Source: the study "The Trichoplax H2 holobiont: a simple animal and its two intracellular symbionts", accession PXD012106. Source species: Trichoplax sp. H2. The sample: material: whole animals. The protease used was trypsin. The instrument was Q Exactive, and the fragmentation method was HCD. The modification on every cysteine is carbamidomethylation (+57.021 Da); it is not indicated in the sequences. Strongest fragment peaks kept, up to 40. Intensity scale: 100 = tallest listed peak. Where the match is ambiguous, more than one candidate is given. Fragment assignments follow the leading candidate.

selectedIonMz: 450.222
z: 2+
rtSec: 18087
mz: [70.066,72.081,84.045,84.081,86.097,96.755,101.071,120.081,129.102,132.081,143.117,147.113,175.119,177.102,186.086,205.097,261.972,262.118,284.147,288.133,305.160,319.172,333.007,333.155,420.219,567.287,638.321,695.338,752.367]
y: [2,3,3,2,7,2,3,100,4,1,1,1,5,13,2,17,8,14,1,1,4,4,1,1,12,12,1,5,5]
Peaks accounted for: [(175.119, "y1 +R"), (319.172, "y3 +GS"), (420.219, "y4 +T"), (567.287, "y5 +F"), (284.147, "y5++"), (638.321, "y6 +A"), (752.367, "y8 +GG"), (205.097, "b2 +FG"), (262.118, "b3 +G"), (333.155, "b4 +A"), (177.102, "a2"), (305.160, "a4"), (186.086, "GGA internal"), (120.081, "imm(F)")]
Peptide candidates:
* FGGAFTGSR 0.99
PTMs: none
Calculated monoisotopic mass: 898.4297 Da
Bond coverage: 7 of 8
Protein: glutamate carboxypeptidase II (TRIADDRAFT_64334, B3SAI0)
Position in protein: 258-266
Observed mass: 898.429 Da